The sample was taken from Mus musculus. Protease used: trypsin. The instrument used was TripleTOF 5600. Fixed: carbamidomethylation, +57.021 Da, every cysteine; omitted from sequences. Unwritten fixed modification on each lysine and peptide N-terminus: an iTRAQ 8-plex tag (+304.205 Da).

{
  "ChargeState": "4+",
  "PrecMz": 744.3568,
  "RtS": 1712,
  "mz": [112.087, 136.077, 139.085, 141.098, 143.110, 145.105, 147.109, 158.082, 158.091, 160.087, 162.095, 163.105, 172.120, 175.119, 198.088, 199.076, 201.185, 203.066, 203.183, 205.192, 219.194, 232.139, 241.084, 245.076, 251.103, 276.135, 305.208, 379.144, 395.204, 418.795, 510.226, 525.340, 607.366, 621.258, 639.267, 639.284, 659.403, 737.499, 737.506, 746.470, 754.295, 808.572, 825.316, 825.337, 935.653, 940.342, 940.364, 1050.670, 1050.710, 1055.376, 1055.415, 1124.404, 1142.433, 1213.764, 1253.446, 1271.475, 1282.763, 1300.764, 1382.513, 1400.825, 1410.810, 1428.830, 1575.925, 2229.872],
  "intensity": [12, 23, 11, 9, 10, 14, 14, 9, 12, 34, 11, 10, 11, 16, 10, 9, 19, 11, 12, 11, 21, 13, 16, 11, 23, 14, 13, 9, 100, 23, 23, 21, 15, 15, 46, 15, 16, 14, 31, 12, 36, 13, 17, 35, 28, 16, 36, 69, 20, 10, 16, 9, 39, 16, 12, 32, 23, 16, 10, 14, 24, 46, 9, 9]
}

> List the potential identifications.
- KVVDYSQFQESDDADEDYGR (0.99)

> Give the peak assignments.
112.087 imm(R-NH3), 136.077 imm(Y), 158.091 y1-NH3+, 175.119 y1+, 203.066 internal SD, 232.139 y2+, 245.076 internal DE, 251.103 internal YS, 276.135 internal QF, 395.204 y3+, 418.795 b2++, 510.226 y4+, 607.366 b5++, 621.258 y5-H2O+, 639.267 y5+, 737.506 b1+, 754.295 y6+, 808.572 a2+, 825.337 y7+, 935.653 b3+, 940.364 y8+, 1050.670 b4+, 1055.376 y9+, 1124.404 y10-H2O+, 1142.433 y10+, 1253.446 y11-H2O+, 1271.475 y11+, 1282.763 b6-H2O+, 1300.764 b6+, 1382.513 y12-NH3+, 1400.825 a7+, 1410.810 b7-H2O+, 1428.830 b7+, 1575.925 b8+

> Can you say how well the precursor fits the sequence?
Referenced to the computed m/z of 744.3595, the error is -3.6 ppm.

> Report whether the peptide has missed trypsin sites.
Uncut after K1; total 1.